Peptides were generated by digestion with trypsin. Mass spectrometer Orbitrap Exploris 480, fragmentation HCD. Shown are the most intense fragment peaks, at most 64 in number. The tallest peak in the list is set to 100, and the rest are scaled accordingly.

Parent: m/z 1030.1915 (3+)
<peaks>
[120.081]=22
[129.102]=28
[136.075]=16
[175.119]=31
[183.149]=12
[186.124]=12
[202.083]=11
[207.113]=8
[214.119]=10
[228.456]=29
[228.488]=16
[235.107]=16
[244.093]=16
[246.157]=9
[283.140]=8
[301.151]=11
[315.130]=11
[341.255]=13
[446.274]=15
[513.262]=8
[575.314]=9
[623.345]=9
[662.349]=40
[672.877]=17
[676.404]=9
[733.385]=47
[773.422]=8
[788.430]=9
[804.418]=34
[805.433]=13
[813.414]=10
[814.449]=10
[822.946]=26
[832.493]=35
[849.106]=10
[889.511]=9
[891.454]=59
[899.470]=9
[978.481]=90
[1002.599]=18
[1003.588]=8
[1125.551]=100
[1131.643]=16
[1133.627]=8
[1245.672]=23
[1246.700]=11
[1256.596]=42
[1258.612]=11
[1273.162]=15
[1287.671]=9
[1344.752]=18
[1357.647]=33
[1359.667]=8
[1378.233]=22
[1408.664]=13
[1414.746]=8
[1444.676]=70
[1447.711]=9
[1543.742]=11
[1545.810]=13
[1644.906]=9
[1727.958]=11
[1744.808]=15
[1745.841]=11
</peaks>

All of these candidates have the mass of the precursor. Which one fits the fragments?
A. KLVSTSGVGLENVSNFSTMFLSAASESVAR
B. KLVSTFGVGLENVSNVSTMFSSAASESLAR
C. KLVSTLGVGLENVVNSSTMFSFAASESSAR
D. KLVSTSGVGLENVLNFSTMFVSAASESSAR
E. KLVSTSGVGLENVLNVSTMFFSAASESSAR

The answer is B. For the b and y ions, the match counts are 3 for A, 29 for B, 3 for C, 3 for D and 3 for E.

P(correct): 99%
Peak identities: F immonium (120.081), y(1)+ (175.119), int NV-CO (186.124), int SN (202.083), int FS-CO (207.113), int NV (214.119), int FS (235.107), int EN (244.093), y(2)+ (246.157), int NVS-H2O (283.140), int NVS (301.151), b(3)+ (341.255), y(4)+ (446.274), y(5)+ (575.314), b(12)++ (623.345), y(6)+ (662.349), b(13)++ (672.877), b(6)+ (676.404), y(7)+ (733.385), b(15)++ (773.422), y(8)+ (804.418), b(16)-NH3++ (814.449), b(16)++ (822.946), b(8)+ (832.493), b(9)+ (889.511), y(9)+ (891.454), y(10)+ (978.481), b(10)+ (1002.599), y(11)+ (1125.551), b(11)+ (1131.643), b(12)+ (1245.672), y(12)+ (1256.596), b(13)+ (1344.752), y(13)+ (1357.647), b(14)-NH3+ (1414.746), y(14)+ (1444.676), y(15)+ (1543.742), b(15)+ (1545.810), b(16)+ (1644.906), y(17)+ (1744.808)